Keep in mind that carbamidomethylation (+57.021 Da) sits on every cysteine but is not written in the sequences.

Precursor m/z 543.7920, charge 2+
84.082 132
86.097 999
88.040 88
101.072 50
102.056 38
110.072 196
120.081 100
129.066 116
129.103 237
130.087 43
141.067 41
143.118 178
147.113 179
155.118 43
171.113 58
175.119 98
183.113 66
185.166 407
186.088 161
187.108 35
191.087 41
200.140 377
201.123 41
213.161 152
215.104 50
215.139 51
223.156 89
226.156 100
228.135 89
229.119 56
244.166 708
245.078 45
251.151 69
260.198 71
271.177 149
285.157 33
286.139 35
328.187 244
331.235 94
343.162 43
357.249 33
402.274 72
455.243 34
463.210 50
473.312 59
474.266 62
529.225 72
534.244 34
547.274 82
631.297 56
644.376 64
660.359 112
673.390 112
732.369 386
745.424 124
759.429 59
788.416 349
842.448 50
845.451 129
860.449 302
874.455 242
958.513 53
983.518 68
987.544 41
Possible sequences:
  AGGLDEAAAALK 0.99
Chemical formula: C46H79N13O17 | Calculated monoisotopic mass: 1085.5717 Da | Explained intensity: 36% | From protein: DUF5129 domain-containing protein (SRIMR7_04930, A0ABY3YVE8) | Observed mass: 1085.569 Da | Cleavage: one end was not made by the enzyme
Explained peaks:
84.082 132 imm K-NH3
86.097 999 imm L/I
88.040 88 imm D
101.072 50 a2
102.056 38 imm E
110.072 196 ?
120.081 100 ?
129.066 116 b2
129.103 237 y1-H2O
130.087 43 y1-NH3
141.067 41 ?
143.118 178 ?
147.113 179 y1
155.118 43 ?
171.113 58 ?
175.119 98 ?
183.113 66 ?
185.166 407 ?
186.088 161 b3
187.108 35 ?
191.087 41 ?
200.140 377 ?
201.123 41 ?
213.161 152 ?
215.104 50 ?
215.139 51 ?
223.156 89 ?
226.156 100 ?
228.135 89 internal GGL
229.119 56 ?
244.166 708 ?
245.078 45 ?
251.151 69 ?
260.198 71 y2
271.177 149 ?
285.157 33 internal AAAA
286.139 35 internal GLD
328.187 244 ?
331.235 94 y3
343.162 43 internal GGLD
357.249 33 ?
402.274 72 y4
455.243 34 ?
463.210 50 ?
473.312 59 y5
474.266 62 ?
529.225 72 ?
534.244 34 ?
547.274 82 ?
631.297 56 ?
644.376 64 ?
660.359 112 ?
673.390 112 y7
732.369 386 ?
745.424 124 ?
759.429 59 ?
788.416 349 y8
842.448 50 ?
845.451 129 ?
860.449 302 ?
874.455 242 ?
958.513 53 ?
983.518 68 ?
987.544 41 ?

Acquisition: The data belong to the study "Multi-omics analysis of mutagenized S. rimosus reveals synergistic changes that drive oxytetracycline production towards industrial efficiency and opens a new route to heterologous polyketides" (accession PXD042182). Source organism: Streptomyces rimosus subsp. rimosus. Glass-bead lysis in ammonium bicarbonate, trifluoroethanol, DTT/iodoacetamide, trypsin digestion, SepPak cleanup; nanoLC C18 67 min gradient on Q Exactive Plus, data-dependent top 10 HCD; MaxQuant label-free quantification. Conditions of this sample: material: cells. Cleaved with trypsin. Fragment peaks have been charge-reduced to 1+ wherever their charge could be determined.